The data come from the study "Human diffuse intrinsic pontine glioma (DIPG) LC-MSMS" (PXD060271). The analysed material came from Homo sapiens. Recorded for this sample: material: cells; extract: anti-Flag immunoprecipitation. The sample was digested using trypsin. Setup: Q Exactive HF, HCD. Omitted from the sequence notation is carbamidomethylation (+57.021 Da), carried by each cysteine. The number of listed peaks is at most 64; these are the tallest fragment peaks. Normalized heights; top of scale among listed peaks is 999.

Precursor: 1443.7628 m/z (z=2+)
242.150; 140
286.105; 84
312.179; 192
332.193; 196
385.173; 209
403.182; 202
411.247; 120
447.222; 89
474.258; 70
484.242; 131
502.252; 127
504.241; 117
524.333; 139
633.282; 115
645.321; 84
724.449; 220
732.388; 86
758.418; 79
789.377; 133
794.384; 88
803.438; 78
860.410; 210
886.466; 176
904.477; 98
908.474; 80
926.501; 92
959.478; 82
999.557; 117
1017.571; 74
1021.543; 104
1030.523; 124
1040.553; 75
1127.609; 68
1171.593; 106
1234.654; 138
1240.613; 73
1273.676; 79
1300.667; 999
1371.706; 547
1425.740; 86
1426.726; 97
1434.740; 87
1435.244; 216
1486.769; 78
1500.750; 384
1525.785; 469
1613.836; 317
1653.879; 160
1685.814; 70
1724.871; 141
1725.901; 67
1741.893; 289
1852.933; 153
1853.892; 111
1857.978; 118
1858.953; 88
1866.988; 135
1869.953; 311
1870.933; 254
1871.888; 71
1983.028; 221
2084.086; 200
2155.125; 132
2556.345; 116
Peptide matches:
1. IQLTFEATLQQLEAPYNSDTVLVHR - confident, 99%
Modified residues: none | Molecular formula: C129H204N34O41 | Calculated mass: 2885.4923 Da | Mass error: +6.5 ppm | Cleavages seen: 16 of 24 | Protein: Lysine-specific histone demethylase 1A (KDM1A, O60341) | Location: 227-251 | Stretches of unproven order: I1-Q2, L3-E6, P15-Y16, S18-D19, T20-V21, H24-R25
Peak assignments:
ion	m/z
y2	312.179
y3	411.247
y4	524.333
y6	724.449
y8	926.501
y9	1040.553
y11	1300.667
y12	1371.706
y13	1500.750
y14	1613.836
y15	1741.893
y16	1869.953
y17	1983.028
y18	2084.086
y19	2155.125
b2	242.150
b6	732.388
b7	803.438
b8	904.477
b9	1017.571
b11	1273.676
y15-NH3	1724.871
y16-NH3	1852.933
b8-H2O	886.466
b9-H2O	999.557
b10-H2O	1127.609
precursor-H2O^2+	1434.740
precursor-NH3^2+	1435.244
int SDTV	403.182